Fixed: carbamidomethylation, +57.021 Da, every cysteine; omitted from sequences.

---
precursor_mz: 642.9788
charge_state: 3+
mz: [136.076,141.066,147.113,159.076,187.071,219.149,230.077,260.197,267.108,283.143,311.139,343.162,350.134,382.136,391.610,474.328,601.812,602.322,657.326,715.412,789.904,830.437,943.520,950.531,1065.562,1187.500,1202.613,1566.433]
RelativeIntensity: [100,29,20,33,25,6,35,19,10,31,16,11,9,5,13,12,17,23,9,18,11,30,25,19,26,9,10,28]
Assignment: GEYFVEHDGGNTFTILK (confident)
PTMs: none
Molecular formula: C88H127N21O28
Backbone bonds with an ion: 8 of 16
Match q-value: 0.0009
Protein match: RCG31930 (Mup4, A0A8I6A4R9)
Measured neutral mass: 1925.915 Da
Marked peaks: Y immonium (136.076), int DGG (230.077), a2 (159.076), int YF-CO (283.143), y10 (1065.562), b2 (187.071), y1 (147.113), y9 (950.531), y2 (260.197), y11²⁺ (601.812), int YF (311.139), y4 (474.328), int EH (267.108), y11 (1202.613), b3 (350.134), y12-H2O²⁺ (657.326), int EHD (382.136)

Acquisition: Sample from Rattus norvegicus. The peptides come from proteins digested with trypsin.